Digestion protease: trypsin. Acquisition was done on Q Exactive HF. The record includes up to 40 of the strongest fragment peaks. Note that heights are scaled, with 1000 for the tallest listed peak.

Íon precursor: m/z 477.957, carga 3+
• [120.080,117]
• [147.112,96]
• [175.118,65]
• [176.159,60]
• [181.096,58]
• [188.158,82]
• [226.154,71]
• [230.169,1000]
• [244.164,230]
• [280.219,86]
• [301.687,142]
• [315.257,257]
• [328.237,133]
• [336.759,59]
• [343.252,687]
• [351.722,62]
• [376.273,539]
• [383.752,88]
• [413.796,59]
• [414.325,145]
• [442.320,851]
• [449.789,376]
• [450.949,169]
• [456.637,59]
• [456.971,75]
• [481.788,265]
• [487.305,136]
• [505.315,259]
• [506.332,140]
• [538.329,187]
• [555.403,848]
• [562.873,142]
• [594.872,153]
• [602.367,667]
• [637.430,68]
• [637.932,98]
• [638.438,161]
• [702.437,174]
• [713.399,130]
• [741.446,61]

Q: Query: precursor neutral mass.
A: With 1.00728 as the proton mass, (m/z − 1.00728) × 3 = 1430.849 Da.

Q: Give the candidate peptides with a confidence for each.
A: [TMT6plex]-LVLM[Oxidation]QPEK[TMT6plex]
Probability correct: 99%

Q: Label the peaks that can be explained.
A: 230.169 is whole tag, 442.320 is b(2), 555.403 is b(3), 343.252 is b(1), 602.367 is y(3), 376.273 is y(1), 505.315 is y(2), 315.257 is a(1), 702.437 is b(4), 638.438 is b(4)-CH4SO, 414.325 is a(2), 301.687 is y(3)(2+), 487.305 is y(2)-H2O, 713.399 is y(4)-NH3

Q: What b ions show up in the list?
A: b1, b2, b3 and b4.